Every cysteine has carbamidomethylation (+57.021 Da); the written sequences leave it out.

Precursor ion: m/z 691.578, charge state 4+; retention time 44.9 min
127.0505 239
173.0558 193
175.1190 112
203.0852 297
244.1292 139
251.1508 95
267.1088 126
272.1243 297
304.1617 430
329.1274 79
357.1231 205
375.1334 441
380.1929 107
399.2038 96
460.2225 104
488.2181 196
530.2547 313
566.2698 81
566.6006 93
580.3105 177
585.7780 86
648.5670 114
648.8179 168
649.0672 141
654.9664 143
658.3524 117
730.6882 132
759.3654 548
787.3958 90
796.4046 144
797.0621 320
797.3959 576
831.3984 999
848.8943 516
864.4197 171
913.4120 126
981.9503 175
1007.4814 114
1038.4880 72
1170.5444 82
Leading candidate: DVCISILHEPGEDKYGYEKPEER
Certainty: 0.99
Modifications: only the fixed ones | Molecular formula: C120H183N31O42S | Matched intensity: 62% | Bond coverage: 13 of 22 | Taxon: Homo sapiens | Order not fixed by the main ion series: D1-C3, S5-I6, P10-K14, G16-Y17, P20-E21
Peaks accounted for: y20^3+ isotope 797.3959; y19^3+ 759.3654; y14^2+ 848.8943; b3 375.1334; y2 304.1617; y20^3+ 797.0621; y4 530.2547; b3-18 357.1231; b4 488.2181; y16^2+ 981.9503; y16^3+ 654.9664; int(DK) 244.1292; int(HE) 267.1088; y15^2+ 913.4120; y5 658.3524; y8 1007.4814; y1 175.1190; int(LHE) 380.1929; a4 460.2225; int(LH) 251.1508; y14^3+ isotope 566.6006; y6 787.3958; y9^2+ 585.7780; y9 1170.5444; y14^3+ 566.2698; y17^2+ 1038.4880

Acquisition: Organism of origin: Homo sapiens. Frag. method: HCD.